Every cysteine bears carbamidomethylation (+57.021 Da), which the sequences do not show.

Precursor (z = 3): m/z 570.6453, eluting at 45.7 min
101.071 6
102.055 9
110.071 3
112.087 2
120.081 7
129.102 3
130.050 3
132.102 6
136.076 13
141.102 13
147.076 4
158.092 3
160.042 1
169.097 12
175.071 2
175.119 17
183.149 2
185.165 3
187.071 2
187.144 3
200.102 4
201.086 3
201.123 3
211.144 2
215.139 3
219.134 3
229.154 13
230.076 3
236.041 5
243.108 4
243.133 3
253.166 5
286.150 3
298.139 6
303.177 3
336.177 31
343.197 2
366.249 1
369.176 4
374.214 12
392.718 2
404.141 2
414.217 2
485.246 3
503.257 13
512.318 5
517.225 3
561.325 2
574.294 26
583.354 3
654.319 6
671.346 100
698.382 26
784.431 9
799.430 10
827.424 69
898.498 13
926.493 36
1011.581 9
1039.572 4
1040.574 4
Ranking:
1. LRLEADEVLPAEAQR, high
Chemical formula: C73H124N22O25
Calculated monoisotopic mass: 1708.9108 Da
Intensity explained: 84%
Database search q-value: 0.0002
Protein: Band 7 protein (SEA0026, Q54705)
Residues: 316-330
Matched peaks:
y1 175.119
y2 303.177
y3 374.214
y4 503.257
y5 574.294
y6 671.346
y6²⁺ 336.177
y7 784.431
y7²⁺ 392.718
b4 512.318
b5 583.354
b6 698.382
b7 827.424
b7²⁺ 414.217
b8 926.493
b9 1039.572
y1-NH3 158.092
y2-NH3 286.150
y4-H2O 485.246
y6-NH3 654.319
b2-NH3 253.166
b3-NH3 366.249
a7 799.430
a8 898.498
a9 1011.581
internal PA-CO 141.102
internal PA 169.097
internal LP-CO 183.149
internal AD 187.071
internal AQ 200.102
internal EA 201.086
internal LP 211.144
internal LE-CO 215.139
internal LE 243.133
internal PAE 298.139
internal PAEA 369.176
imm(Q) 101.071
imm(E) 102.055
imm(R-NH3) 112.087
b9 iso1 1040.574

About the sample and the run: The sample comes from Synechococcus elongatus PCC 7942 = FACHB-805. Experimental condition: strain: PCC 7942; material: isolated thylakoid membranes; genotype: wild type; medium: BG11; treatment: growth light (40 µmol photons m-2 s-1); time: 14 days. Digest: trypsin. Instrument: Q Exactive.